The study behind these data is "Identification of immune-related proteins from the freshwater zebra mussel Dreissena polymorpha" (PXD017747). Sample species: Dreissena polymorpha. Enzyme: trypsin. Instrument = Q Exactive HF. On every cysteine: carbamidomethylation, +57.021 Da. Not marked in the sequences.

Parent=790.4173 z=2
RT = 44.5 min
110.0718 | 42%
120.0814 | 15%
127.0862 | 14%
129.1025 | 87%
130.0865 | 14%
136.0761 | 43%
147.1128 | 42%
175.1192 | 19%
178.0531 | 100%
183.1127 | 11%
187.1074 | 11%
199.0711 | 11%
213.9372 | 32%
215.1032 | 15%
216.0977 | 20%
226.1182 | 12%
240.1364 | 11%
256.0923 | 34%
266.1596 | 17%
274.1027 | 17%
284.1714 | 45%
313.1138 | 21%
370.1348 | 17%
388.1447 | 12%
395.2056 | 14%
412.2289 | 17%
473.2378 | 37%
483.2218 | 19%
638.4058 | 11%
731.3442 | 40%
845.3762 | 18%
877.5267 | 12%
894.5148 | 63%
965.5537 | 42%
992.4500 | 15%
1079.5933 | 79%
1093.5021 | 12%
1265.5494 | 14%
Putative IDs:
  GGTDGINAGQALLQHK (99%)
Elemental formula: C66H110N22O23
Precursor error: +5.5 ppm
Matched intensity: 57%
Bonds covered: 8 of 15
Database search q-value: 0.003
Species: Dreissena polymorpha
Observed mass: 1578.820 Da
Peak assignments:
147.1128: y1
284.1714: y2
412.2289: y3
894.5148: y8
965.5537: y9
1079.5933: y10
216.0977: b3
388.1447: b5
129.1025: y1-H2O
130.0865: y1-NH3
266.1596: y2-H2O
395.2056: y3-NH3
313.1138: b4-H2O
370.1348: b5-H2O
483.2218: b6-H2O
256.0923: int(GTD-H2O)
274.1027: int(GTD)
110.0718: imm(H)
Apparently also in the isolation window: VDTGDTFNSGNYYK [z=2] - b2 215.1032, y3 473.2378, y7 845.3762, y8 992.4500, y11 1265.5494